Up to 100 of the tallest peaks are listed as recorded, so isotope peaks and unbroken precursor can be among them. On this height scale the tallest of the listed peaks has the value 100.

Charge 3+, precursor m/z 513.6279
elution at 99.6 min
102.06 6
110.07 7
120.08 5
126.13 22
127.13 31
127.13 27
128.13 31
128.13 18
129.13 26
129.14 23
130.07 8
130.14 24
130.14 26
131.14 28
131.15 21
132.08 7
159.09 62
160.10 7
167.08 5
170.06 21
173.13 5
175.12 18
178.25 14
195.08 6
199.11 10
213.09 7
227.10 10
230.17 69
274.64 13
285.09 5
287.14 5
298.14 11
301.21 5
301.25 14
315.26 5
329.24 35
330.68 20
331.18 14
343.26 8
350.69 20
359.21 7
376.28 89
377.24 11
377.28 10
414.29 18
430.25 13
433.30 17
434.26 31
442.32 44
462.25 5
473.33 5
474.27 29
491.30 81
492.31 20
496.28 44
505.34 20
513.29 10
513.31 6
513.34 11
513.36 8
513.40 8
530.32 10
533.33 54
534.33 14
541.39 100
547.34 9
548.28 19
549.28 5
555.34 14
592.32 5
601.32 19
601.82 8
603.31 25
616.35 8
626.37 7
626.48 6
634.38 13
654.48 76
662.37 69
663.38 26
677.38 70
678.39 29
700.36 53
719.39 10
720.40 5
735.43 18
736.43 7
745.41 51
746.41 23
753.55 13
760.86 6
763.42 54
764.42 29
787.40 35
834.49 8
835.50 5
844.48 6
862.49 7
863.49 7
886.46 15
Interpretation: (tmt)-FGVETVWDK(tmt) (very high, 99%)
Theoretical neutral mass: 1537.8546 Da
Precursor error: +4.7 ppm
Bond coverage: 8 of 8
Source protein: 3-isopropylmalate dehydratase large subunit (leuC, Q24XT4)
Neutral mass: 1537.862 Da
Stretches of unproven order: none
Peak annotations: y1+ = 376.28, y2+ = 491.30, y3+ = 677.38, b1+ = 377.24, b2+ = 434.26, b3+ = 533.33, b4+ = 662.37, b5+ = 763.42, b6+ = 862.49, y3-NH3++ = 330.68, y5-H2O++ = 430.25, b5-H2O+ = 745.41, b6-H2O+ = 844.48, a3+ = 505.34, a4+ = 634.38, a5+ = 735.43, a6+ = 834.49, imm. E = 102.06, imm. F = 120.08, imm. W = 159.09, intact tag = 230.17, reporter ion = 126.13, reporter ion = 127.13, reporter ion = 127.13, reporter ion = 128.13, reporter ion = 128.13, reporter ion = 129.13, reporter ion = 129.14, reporter ion = 130.14, reporter ion = 130.14, reporter ion = 131.14, reporter ion = 131.15, imm. W M+1 = 160.10, y3-NH3++ M+1 = 331.18, y1+ M+1 = 377.28, y2+ M+1 = 492.31, b3+ M+1 = 534.33, b4+ M+1 = 663.38, y3+ M+1 = 678.39, a5+ M+1 = 736.43, b5-H2O+ M+1 = 746.41, b5+ M+1 = 764.42, a6+ M+1 = 835.50, b6+ M+1 = 863.49
Looks chimeric with: (tmt)-VLVIVSPEAVER (3+), giving y1+ = 175.12, b2+ = 442.32, y4+ = 474.27, b3+ = 541.39, y5+ = 603.31, b4+ = 654.48, y6+ = 700.36, b5+ = 753.55, y7+ = 787.40, y8+ = 886.46

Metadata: Taxon: Desulfitobacterium hafniense DCB-2. Digested with trypsin. Mass spectrometer Orbitrap Fusion Lumos, fragmentation HCD.